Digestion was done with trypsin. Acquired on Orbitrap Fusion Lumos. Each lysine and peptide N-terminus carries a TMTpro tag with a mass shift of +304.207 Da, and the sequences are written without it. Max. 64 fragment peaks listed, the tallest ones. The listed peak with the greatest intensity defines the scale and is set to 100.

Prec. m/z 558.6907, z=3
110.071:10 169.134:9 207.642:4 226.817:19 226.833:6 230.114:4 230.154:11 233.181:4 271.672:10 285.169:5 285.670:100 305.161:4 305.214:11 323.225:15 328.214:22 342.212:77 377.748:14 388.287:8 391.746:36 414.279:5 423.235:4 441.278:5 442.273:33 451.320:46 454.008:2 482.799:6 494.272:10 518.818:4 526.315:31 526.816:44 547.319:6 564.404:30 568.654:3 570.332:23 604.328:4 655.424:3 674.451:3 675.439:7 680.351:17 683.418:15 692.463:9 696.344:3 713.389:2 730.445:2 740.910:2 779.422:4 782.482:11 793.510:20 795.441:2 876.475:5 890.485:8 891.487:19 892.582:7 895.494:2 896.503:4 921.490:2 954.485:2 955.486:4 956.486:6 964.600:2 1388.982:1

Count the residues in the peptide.
A total of 9 residues.

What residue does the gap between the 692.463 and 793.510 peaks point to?
With a residue mass of 101.048, threonine (T) matches the gap of 101.047.

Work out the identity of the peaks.
y1 451.32, y2 564.40, y3 692.46, y4 793.51, y5 892.58, b1 442.27, b2 570.33, b2²⁺ 285.67, b3 683.42, b3²⁺ 342.21, b4 782.48, b4²⁺ 391.75, b5²⁺ 441.28, y3-H2O 674.45, y3-NH3 675.44, b6-H2O²⁺ 482.80, b7-NH3²⁺ 547.32, a1 414.28, a3 655.42, int TQ 230.11, imm H 110.07, cleaved tag 305.21

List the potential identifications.
1. HQLVVTQLK, secure

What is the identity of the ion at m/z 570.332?
At m/z 570.332 the ion is b2, which denotes the first 2 residues (HQ), charge 1+.

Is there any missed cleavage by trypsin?
Missed cleavages: none.